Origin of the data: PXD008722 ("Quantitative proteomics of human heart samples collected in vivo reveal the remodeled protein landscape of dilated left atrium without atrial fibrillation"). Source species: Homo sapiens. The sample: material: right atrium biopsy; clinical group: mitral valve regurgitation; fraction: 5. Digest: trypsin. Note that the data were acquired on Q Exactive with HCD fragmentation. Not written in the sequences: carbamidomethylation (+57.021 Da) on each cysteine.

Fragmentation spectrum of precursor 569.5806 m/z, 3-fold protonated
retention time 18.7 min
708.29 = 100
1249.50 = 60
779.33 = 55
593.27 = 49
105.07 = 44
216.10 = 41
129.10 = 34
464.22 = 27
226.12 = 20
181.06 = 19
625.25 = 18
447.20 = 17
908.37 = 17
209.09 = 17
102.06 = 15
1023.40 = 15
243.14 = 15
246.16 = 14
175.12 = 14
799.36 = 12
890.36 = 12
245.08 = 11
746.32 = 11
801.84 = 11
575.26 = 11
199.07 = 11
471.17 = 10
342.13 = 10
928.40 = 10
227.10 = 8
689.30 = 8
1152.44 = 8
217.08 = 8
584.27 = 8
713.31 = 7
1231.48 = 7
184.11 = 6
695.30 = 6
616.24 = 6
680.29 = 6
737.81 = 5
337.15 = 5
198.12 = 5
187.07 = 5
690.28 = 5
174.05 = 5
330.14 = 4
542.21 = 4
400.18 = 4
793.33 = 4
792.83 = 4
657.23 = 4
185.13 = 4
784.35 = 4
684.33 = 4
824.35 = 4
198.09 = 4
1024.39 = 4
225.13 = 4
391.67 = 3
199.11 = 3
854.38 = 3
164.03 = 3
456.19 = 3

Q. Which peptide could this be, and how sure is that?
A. SQNKPEDEADEW[Dioxidation]AR
Probability: 0.90
Next best: nothing close

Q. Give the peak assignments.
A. 175.12 (y1 +R); 246.16 (y2 +A); 464.22 (y3 +W[Dioxidation]); 593.27 (y4 +E); 708.29 (y5 +D); 779.33 (y6 +A); 908.37 (y7 +E); 1023.40 (y8 +D); 1152.44 (y9 +E); 1249.50 (y10 +P); 625.25 (y10^2); 689.30 (y11^2 +K); 746.32 (y12^2 +N); 216.10 (b2 +SQ); 330.14 (b3 +N); 684.33 (b6 +KPE); 799.36 (b7 +D); 400.18 (b7^2); 928.40 (b8 +E); 447.20 (y3-17); 575.26 (y4-18); 690.28 (y5-18); 890.36 (y7-18); 1231.48 (y10-18); 616.24 (y10-18^2); 680.29 (y11-18^2); 737.81 (y12-17^2); 801.84 (y13-17^2); 198.09 (b2-18); 199.07 (b2-17); 391.67 (b7-17^2); 456.19 (b8-17^2); 187.07 (int(AD)); 199.11 (int(PE-28)); 209.09 (int(PE-18)); 217.08 (int(ED-28)); 227.10 (int(PE)); 243.14 (int(NK)); 245.08 (int(ED)); 342.13 (int(PED)); 471.17 (int(PEDE)); 542.21 (int(PEDEA)); 657.23 (int(PEDEAD)); 102.06 (Imm-E)